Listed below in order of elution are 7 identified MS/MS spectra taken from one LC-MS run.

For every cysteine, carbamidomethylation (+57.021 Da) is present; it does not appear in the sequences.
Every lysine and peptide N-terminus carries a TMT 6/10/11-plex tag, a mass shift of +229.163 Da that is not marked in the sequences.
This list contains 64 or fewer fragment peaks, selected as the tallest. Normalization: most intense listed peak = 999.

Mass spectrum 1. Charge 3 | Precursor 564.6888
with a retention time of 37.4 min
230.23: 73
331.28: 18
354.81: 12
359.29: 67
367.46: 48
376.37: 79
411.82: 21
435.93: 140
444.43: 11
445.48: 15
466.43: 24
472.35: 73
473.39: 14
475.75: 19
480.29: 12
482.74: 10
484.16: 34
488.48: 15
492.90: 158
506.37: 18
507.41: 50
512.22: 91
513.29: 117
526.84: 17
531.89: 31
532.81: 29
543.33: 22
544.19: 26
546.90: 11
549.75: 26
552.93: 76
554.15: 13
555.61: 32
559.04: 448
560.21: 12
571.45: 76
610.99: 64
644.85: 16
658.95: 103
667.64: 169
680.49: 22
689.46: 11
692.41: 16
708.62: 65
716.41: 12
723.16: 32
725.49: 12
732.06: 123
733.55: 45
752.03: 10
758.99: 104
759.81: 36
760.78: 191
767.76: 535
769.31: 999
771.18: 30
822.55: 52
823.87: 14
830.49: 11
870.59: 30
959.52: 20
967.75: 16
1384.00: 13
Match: ELVHNHKK
Estimated probability: 99%
Fragment annotation: 359.29: b1+; 367.46: y2++; 376.37: y1+; 411.82: b5++; 435.93: y3++; 472.35: b2+; 473.39: b2+ iso1; 492.90: y4++; 559.04: prec-H2O+++; 571.45: b3+; 610.99: y6++; 658.95: b7++; 667.64: y7++; 708.62: b4+; 733.55: y2+; 822.55: b5+; 870.59: y3+; 959.52: b6+

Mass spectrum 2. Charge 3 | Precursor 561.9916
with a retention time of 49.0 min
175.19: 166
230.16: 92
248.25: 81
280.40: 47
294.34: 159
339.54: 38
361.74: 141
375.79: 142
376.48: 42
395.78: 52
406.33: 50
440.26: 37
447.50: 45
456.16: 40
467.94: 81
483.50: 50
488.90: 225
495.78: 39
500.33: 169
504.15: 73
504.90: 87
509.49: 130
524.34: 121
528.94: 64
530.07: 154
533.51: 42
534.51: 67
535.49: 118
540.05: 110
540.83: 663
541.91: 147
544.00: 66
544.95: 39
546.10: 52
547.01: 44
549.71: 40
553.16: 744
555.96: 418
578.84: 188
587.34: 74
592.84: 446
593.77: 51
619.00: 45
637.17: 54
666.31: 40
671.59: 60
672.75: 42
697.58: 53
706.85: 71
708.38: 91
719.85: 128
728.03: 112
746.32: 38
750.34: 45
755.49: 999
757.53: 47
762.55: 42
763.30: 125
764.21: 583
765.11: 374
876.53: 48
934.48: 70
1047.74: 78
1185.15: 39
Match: KYPEAHPLDR
Estimated probability: 99%
Fragment annotation: 175.19: y1+; 294.34: b1++; 375.79: b2++; 467.94: y8++; 488.90: b4++; 500.33: y4+; 524.34: b5++; 555.96: prec-H2O+++; 587.34: b1+; 592.84: b6++; 708.38: y6+; 750.34: b2+; 755.49: b9++; 934.48: y8+; 1047.74: b5+

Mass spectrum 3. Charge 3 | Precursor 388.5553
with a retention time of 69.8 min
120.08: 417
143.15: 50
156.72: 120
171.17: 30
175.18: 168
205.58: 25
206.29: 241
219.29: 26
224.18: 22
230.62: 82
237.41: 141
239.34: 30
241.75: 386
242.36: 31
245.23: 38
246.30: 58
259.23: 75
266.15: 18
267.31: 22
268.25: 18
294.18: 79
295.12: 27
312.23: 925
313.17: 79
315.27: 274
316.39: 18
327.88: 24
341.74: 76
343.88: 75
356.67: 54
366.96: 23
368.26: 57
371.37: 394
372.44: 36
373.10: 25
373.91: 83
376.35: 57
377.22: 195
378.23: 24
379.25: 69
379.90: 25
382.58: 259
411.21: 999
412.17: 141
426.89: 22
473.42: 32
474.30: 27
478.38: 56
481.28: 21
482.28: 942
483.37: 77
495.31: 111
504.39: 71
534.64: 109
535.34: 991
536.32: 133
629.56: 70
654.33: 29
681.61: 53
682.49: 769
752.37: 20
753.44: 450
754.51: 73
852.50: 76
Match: FTGFAVHR
Estimated probability: 99%
Fragment annotation: 120.08: F immonium; 156.72: y2++; 175.18: y1+; 206.29: y3++; 241.75: y4++; 294.18: y2-H2O+; 312.23: y2+; 315.27: y5++; 341.74: b4++; 343.88: y6++; 377.22: b1+; 378.23: b1+ iso1; 382.58: prec-H2O+++; 411.21: y3+; 412.17: y3+ iso1; 426.89: b6++; 478.38: b2+; 482.28: y4+; 483.37: y4+ iso1; 495.31: b7++; 535.34: b3+; 536.32: b3+ iso1; 682.49: b4+; 753.44: b5+; 754.51: b5+ iso1; 852.50: b6+

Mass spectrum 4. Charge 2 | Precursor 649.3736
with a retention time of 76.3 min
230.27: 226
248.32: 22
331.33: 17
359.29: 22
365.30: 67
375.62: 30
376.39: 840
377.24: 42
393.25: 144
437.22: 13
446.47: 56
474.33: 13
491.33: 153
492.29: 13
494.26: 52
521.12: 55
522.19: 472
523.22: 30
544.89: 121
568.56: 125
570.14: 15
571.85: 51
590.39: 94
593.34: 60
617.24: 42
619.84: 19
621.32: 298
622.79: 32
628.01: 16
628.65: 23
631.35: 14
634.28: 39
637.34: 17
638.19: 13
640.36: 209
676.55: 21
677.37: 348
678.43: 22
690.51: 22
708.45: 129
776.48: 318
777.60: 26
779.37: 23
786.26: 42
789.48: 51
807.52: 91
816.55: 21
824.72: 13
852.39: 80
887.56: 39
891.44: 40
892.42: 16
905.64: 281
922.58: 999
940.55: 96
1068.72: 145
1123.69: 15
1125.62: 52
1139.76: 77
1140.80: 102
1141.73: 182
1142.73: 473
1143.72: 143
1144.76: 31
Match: YEVSVDK
Estimated probability: 99%
Fragment annotation: 359.29: y1-NH3+; 365.30: a1+; 376.39: y1+; 377.24: y1+ iso1; 393.25: b1+; 491.33: y2+; 492.29: y2+ iso1; 494.26: a2+; 522.19: b2+; 523.22: b2+ iso1; 590.39: y3+; 593.34: a3+; 621.32: b3+; 640.36: prec-H2O++; 677.37: y4+; 678.43: y4+ iso1; 690.51: b4-H2O+; 708.45: b4+; 776.48: y5+; 777.60: y5+ iso1; 779.37: a5+; 789.48: b5-H2O+; 807.52: b5+; 887.56: y6-H2O+; 905.64: y6+; 922.58: b6+

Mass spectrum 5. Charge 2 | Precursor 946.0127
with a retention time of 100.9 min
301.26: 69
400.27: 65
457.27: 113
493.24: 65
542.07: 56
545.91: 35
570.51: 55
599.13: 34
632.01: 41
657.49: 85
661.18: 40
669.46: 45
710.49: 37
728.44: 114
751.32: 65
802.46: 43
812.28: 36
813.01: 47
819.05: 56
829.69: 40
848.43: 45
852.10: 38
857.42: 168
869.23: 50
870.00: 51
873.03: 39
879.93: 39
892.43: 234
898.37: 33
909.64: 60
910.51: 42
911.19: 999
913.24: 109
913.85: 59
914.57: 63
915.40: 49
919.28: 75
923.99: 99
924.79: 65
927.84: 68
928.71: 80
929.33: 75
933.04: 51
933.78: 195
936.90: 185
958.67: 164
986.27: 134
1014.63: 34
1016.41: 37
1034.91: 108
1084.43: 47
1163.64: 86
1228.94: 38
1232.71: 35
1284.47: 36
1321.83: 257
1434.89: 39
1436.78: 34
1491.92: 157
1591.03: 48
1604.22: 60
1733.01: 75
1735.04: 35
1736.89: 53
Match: AVGISAETPCSSLTLR
Estimated probability: 99%
Fragment annotation: 301.26: b1+; 400.27: b2+; 457.27: b3+; 570.51: b4+; 657.49: b5+; 710.49: b6-H2O+; 728.44: b6+; 829.69: a7+; 857.42: b7+; 933.78: y8+; 936.90: prec-H2O++; 958.67: b8+; 1163.64: y10+; 1321.83: y12+; 1434.89: y13+; 1491.92: y14+; 1591.03: y15+

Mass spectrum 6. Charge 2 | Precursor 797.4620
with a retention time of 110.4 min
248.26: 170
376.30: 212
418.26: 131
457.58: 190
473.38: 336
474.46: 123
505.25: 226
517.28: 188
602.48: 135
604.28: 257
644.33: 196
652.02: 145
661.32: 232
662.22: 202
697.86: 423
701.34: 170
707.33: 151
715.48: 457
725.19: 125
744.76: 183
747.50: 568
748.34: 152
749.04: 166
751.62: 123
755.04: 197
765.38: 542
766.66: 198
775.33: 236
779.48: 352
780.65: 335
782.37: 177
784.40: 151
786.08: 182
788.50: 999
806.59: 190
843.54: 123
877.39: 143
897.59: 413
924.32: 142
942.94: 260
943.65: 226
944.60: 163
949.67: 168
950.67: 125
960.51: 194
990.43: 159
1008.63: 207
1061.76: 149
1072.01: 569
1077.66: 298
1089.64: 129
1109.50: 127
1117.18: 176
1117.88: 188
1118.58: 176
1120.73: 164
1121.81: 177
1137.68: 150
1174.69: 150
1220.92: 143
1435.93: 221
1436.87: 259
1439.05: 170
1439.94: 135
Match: STVSLAVGYLAQR
Estimated probability: 99%
Fragment annotation: 418.26: b2+; 517.28: b3+; 604.28: b4+; 707.33: y6+; 806.59: y7+; 877.39: y8+; 990.43: y9+; 1077.66: y10+; 1089.64: b9-H2O+; 1220.92: b10+

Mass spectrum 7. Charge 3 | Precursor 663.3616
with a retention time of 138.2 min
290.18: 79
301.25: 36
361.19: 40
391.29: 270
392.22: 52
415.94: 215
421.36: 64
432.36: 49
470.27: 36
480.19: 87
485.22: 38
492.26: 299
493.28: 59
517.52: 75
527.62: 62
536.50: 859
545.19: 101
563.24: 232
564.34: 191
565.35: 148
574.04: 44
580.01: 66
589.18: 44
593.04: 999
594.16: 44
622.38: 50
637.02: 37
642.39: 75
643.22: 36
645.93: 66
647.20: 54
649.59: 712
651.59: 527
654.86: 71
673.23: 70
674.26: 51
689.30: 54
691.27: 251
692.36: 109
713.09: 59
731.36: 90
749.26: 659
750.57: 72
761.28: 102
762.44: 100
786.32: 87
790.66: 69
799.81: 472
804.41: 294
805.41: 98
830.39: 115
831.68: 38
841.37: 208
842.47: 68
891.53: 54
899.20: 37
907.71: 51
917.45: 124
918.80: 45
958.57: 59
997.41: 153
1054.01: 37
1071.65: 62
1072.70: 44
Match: MSPEGVQLLIQATTDR
Estimated probability: 99%
Fragment annotation: 290.18: y2+; 361.19: b1+; 391.29: y3+; 392.22: y3+ iso1; 492.26: y4+; 493.28: y4+ iso1; 536.50: b8++; 545.19: b3+ or y5-H2O+; 563.24: y5+; 580.01: y10++; 593.04: b9++; 649.59: b10++; 691.27: y6+; 692.36: y6+ iso1; 731.36: b5+; 749.26: b12++; 786.32: y7-H2O+; 799.81: b13++; 804.41: y7+; 805.41: y7+ iso1; 830.39: b6+; 917.45: y8+; 958.57: b7+; 1071.65: b8+; 1072.70: b8+ iso1

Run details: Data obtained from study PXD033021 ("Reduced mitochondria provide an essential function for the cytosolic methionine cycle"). Organism(s): Paratrimastix pyriformis. Sample details: material: cells; tmt channels: differential centrifugation subcellular fractions (LOPIT). The digest was prepared with trypsin. The fragmentation method was CID, and the measurements were made on Orbitrap Fusion. MS2 resolution: low (0.5 m/z tolerance).